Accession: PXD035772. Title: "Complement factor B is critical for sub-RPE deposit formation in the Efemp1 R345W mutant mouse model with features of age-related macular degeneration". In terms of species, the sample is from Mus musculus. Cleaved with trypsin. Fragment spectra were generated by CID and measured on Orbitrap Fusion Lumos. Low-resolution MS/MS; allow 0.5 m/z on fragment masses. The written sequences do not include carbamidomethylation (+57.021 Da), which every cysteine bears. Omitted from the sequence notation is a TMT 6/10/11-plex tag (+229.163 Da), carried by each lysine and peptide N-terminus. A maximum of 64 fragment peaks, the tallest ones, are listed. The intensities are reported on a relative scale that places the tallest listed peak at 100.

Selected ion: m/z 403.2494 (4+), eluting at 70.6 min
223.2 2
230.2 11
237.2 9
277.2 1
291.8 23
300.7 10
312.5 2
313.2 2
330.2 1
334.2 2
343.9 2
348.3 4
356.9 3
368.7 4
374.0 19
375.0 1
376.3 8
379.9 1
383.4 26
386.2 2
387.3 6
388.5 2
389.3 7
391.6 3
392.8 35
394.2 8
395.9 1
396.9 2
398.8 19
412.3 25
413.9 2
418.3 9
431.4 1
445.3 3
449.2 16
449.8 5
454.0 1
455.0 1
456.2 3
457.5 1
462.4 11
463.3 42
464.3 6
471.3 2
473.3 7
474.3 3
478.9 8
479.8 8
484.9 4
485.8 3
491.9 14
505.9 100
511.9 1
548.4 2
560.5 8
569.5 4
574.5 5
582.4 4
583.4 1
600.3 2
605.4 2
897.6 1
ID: SRPVDILHSK [0.99]
Intensity explained: 67%; Bond coverage: 7 of 9; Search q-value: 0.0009
Peak annotations: {"y1": 376.3, "y2": 463.3, "y3": 600.3, "y3(2+)": 300.7, "y5(2+)": 413.9, "y6(2+)": 471.3, "y8(2+)": 569.5, "b2": 473.3, "b2(2+)": 237.2, "b5(2+)": 392.8, "b6(2+)": 449.2, "b7(2+)": 505.9, "b8(2+)": 574.5, "b8(3+)": 383.4, "b9(3+)": 412.3, "y3-H2O": 582.4, "y6-H2O(2+)": 462.4, "y8-H2O(2+)": 560.5, "b2-NH3": 456.2, "p-H2O(4+)": 398.8, "y2 M+1": 464.3, "b2 M+1": 474.3, "y3-H2O M+1": 583.4}